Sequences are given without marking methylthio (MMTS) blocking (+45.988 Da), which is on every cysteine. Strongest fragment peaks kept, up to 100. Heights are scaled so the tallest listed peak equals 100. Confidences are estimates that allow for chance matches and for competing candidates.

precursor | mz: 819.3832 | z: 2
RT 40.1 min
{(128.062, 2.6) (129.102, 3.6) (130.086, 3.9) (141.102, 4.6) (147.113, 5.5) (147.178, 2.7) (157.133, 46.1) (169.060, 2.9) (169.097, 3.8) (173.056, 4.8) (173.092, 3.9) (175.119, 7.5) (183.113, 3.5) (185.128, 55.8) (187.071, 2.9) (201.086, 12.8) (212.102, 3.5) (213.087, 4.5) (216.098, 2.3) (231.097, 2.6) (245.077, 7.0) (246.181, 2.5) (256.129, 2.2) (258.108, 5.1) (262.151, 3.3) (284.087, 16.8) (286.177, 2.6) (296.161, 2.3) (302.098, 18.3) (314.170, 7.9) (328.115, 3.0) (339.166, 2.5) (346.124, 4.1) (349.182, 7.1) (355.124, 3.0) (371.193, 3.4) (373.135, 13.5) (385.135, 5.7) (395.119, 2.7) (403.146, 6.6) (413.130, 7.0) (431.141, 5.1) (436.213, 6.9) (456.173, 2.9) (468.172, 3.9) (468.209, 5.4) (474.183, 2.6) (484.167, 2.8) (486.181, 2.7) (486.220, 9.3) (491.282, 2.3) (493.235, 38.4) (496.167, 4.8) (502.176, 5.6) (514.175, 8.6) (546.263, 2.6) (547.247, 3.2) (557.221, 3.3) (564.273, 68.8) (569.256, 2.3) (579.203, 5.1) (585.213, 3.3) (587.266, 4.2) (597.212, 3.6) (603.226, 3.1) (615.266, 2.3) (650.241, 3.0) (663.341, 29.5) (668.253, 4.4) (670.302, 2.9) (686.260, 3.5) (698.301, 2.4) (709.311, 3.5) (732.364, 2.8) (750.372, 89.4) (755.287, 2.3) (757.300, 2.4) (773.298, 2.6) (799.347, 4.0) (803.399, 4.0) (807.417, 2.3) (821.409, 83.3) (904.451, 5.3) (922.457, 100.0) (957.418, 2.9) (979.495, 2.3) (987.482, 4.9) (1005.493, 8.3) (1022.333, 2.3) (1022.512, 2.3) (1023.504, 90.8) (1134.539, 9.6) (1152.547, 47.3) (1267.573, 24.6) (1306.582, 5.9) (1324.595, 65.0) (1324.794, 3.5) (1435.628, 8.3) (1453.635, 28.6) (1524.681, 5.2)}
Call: LAEGDETTASVAGSSSR [very strong]
Modifications: none | Calculated mass: 1636.7540 Da | Error: -1.3 ppm | Share of listed intensity explained: 86% | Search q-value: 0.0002 | Measured neutral mass: 1636.752 Da | Peptide ends: one end was not made by the enzyme | Order taken from the database: none
Peak identities:
- 157.133: a2
- 169.060: int. EG-H2O
- 173.056: int. GD
- 173.092: int. TA
- 175.119: y1
- 185.128: b2
- 187.071: int. EG
- 201.086: int. AE
- 213.087: int. ET-H2O
- 216.098: int. AGS
- 231.097: int. ET
- 245.077: int. DE
- 258.108: int. AEG
- 262.151: y2
- 284.087: int. EGD-H2O
- 286.177: a3
- 296.161: b3-H2O
- 302.098: int. EGD
- 314.170: b3
- 328.115: int. DET-H2O
- 346.124: int. DET
- 349.182: y3
- 371.193: b4
- 373.135: int. AEGD
- 403.146: int. GDET
- 431.141: int. EGDE
- 436.213: y4
- 468.209: b5-H2O
- 486.220: b5
- 493.235: y5
- 546.263: y6-H2O
- 547.247: y6-NH3
- 564.273: y6
- 587.266: a6
- 615.266: b6
- 663.341: y7
- 698.301: b7-H2O
- 732.364: y8-H2O
- 750.372: y8
- 799.347: b8-H2O
- 803.399: y9-H2O
- 821.409: y9
- 904.451: y10-H2O
- 922.457: y10
- 957.418: b10-H2O
- 1005.493: y11-H2O
- 1023.504: y11
- 1134.539: y12-H2O
- 1152.547: y12
- 1267.573: y13
- 1306.582: y14-H2O
- 1324.595: y14
- 1435.628: y15-H2O
- 1453.635: y15
- 1524.681: y16

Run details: The biological source of the sample is Marchantia polymorpha. Digestion was done with trypsin. Setup: Orbitrap Exploris 480, HCD.